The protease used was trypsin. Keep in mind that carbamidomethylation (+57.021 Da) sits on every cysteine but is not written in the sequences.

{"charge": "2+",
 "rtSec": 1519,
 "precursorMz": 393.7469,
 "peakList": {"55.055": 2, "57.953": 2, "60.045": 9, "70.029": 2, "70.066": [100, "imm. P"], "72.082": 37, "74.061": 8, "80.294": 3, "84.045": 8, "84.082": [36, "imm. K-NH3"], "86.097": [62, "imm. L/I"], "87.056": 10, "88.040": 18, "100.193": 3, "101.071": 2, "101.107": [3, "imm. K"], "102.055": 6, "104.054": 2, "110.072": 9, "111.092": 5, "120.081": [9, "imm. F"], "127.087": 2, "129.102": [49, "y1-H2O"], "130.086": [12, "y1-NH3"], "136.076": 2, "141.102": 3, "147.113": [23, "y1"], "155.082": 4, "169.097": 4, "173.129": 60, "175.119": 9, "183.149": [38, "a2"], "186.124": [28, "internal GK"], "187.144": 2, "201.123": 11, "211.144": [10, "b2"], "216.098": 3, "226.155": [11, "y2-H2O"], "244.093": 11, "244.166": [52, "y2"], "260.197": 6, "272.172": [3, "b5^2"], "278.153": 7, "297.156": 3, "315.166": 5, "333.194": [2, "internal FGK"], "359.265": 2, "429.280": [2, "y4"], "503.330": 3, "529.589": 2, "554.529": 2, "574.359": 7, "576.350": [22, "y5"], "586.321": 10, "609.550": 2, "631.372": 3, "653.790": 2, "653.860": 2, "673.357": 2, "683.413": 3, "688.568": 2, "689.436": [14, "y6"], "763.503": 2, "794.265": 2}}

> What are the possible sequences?
1) PLFGKPK: high, 95%